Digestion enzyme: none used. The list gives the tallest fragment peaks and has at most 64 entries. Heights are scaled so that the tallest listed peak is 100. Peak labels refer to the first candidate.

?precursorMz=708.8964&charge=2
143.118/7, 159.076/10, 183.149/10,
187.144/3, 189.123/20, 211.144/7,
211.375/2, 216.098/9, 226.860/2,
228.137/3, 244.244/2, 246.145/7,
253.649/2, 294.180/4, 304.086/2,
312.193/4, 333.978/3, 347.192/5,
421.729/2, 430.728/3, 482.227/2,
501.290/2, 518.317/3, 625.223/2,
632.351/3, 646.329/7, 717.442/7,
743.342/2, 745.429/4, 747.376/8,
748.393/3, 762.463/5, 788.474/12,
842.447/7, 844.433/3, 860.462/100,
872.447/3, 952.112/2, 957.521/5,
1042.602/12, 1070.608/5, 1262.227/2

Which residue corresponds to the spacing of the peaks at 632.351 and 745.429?
Measured gap 113.078 versus residue mass 113.084: a match to leucine or isoleucine (L/I).

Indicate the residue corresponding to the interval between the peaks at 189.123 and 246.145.
They sit 57.022 apart, and that matches glycine (G) (residue mass 57.021).

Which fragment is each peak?
y2 (189.123); y3 (246.145); y4 (347.192); y9 (842.447); b4 (518.317); b6 (632.351); b7 (745.429); b8 (860.462); b8++ (430.728); b9 (957.521); b10 (1070.608); b4-NH3 (501.290); b8-H2O++ (421.729); a2 (187.144); a7 (717.442); a10 (1042.602); internal TG (159.076); internal PL-CO (183.149); internal PL (211.144); internal TGG (216.098); internal PLT-H2O (294.180); internal PLT (312.193)

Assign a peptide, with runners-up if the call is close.
LTFRGGLDPLTGGL, 99%

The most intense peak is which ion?
Identity of m/z 860.462: b8 - the first 8 residues (LTFRGGLD), charge 1+.

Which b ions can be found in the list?
b4, b6, b7, b8, b9 and b10.